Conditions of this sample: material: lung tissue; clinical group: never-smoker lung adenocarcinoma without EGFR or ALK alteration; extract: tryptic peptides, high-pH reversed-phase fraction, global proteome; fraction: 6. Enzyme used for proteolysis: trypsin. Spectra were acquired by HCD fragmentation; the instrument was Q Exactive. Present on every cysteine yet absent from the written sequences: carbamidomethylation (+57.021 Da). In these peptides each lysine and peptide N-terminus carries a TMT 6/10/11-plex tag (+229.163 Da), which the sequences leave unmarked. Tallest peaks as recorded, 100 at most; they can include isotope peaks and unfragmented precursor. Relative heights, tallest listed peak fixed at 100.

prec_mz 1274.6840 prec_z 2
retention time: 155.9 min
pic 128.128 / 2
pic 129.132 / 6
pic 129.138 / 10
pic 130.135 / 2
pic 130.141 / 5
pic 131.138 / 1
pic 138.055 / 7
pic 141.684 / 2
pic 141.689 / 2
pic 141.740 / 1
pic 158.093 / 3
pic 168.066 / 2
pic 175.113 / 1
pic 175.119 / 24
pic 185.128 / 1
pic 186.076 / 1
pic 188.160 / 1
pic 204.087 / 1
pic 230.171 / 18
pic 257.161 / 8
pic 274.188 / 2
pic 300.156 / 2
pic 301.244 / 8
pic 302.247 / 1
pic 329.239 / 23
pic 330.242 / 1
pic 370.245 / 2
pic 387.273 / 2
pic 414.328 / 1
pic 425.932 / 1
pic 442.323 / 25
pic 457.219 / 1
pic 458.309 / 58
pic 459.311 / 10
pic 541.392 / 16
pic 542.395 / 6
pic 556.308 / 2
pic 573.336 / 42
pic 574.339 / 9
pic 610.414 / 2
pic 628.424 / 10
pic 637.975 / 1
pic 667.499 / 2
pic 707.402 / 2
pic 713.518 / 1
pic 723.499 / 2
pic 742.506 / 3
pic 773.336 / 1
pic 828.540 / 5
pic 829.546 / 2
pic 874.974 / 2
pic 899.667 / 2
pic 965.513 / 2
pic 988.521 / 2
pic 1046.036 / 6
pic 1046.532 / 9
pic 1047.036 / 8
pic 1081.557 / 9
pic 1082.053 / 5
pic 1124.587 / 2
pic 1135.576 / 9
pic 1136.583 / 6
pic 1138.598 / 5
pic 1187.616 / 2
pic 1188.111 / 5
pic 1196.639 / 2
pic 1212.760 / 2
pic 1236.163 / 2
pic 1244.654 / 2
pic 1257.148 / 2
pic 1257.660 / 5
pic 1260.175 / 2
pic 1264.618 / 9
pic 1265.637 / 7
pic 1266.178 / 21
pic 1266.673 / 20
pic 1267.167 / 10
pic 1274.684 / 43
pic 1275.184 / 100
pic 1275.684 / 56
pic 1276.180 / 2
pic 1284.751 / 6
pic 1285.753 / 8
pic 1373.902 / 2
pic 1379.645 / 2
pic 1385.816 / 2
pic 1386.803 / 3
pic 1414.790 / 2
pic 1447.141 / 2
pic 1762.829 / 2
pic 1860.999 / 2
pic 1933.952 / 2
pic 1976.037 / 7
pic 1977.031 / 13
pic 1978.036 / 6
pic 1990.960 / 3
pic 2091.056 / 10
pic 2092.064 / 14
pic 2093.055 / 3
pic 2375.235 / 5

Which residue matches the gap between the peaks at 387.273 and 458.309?
With a residue mass of 71.037, alanine (A) matches the gap of 71.036.

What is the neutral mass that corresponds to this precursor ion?
The calculation (m/z − 1.00728) × 2 returns 2547.353 Da.

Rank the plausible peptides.
  VLVSLSAGGRDEGNYLDDALVR (confidence 99%)

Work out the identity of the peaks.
[(128.13, "reporter"), (129.13, "reporter"), (129.14, "reporter"), (130.14, "reporter"), (130.14, "reporter"), (131.14, "reporter"), (158.09, "y1-NH3+"), (175.12, "y1+"), (185.13, "AL internal"), (230.17, "tag ion"), (257.16, "y2-NH3+"), (274.19, "y2+"), (300.16, "DAL internal"), (301.24, "a1+"), (302.25, "a1+ iso1"), (329.24, "b1+"), (330.24, "b1+ iso1"), (370.25, "y3-NH3+"), (387.27, "y3+"), (414.33, "a2+"), (442.32, "b2+"), (458.31, "y4+"), (459.31, "y4+ iso1"), (541.39, "b3+"), (542.40, "b3+ iso1"), (556.31, "y5-NH3+"), (573.34, "y5+"), (574.34, "y5+ iso1"), (610.41, "b4-H2O+"), (628.42, "b4+"), (707.40, "b12++"), (723.50, "b5-H2O+"), (828.54, "b6+"), (829.55, "b6+ iso1"), (988.52, "b17++"), (1046.04, "b18++"), (1046.53, "b18++ iso1"), (1047.04, "b18++ iso2"), (1081.56, "b19++"), (1082.05, "b19++ iso1"), (1135.58, "y10+"), (1136.58, "y10+ iso1"), (1264.62, "y11+"), (1266.18, "p-NH3++"), (1266.67, "p-NH3++ iso1"), (1267.17, "p-NH3++ iso2"), (1274.68, "p++"), (1275.18, "p++ iso1"), (1275.68, "p++ iso2"), (1276.18, "p++ iso3"), (1284.75, "b11+"), (1285.75, "b11+ iso1"), (1379.65, "y12+"), (1861.00, "b16+"), (1976.04, "b17+"), (1977.03, "b17+ iso1"), (1978.04, "b17+ iso2"), (1990.96, "y19-NH3+"), (2091.06, "b18+"), (2092.06, "b18+ iso1"), (2093.06, "b18+ iso2")]

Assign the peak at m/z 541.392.
m/z 541.392, ion b3+, the first 3 residues (VLV), charge 1+.

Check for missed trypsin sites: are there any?
1; cleavage was missed after R10.